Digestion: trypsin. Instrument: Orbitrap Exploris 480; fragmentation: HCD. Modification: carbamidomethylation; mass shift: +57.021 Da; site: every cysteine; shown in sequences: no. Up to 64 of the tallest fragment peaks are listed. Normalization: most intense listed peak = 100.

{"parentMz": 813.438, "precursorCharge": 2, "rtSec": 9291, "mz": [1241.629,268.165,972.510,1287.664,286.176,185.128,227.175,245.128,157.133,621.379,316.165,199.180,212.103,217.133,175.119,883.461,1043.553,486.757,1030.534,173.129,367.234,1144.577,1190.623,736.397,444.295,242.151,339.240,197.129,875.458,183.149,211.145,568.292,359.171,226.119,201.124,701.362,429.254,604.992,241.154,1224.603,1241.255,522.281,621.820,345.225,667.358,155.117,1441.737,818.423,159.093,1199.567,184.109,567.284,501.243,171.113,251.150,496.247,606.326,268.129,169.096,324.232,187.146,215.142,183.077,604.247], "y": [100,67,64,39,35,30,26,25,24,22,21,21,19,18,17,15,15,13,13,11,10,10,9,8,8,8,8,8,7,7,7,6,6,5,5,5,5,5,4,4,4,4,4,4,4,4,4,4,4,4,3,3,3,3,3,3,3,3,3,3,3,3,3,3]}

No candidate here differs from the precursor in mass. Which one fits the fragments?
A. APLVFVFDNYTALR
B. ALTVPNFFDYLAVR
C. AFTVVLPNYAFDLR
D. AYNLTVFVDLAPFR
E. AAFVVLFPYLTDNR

Final answer: B, ALTVPNFFDYLAVR.

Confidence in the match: near certain
Assignments: 157.133 = a2+; 171.113 = internal AV; 173.129 = internal TV-CO; 175.119 = y1+; 184.109 = internal PN-CO; 185.128 = b2+; 197.129 = internal VP; 201.124 = internal TV; 212.103 = internal PN; 268.165 = b3-H2O+; 286.176 = b3+; 345.225 = y3+; 359.171 = internal PNF; 367.234 = b4-H2O+; 736.397 = y6+; 883.461 = y7+; 1030.534 = y8+; 1144.577 = y9+; 1224.603 = y10-NH3+; 1241.629 = y10+; 1441.737 = y12+
Further peaks fit a co-eluting peptide: LIIPFAPGGTTDIVGR (2+, m/z 813.96): 227.175 = b2+; 444.295 = y4+; 875.458 = y9+; 972.510 = y10+; 1043.553 = y11+; 1190.623 = y12+; 1287.664 = y13+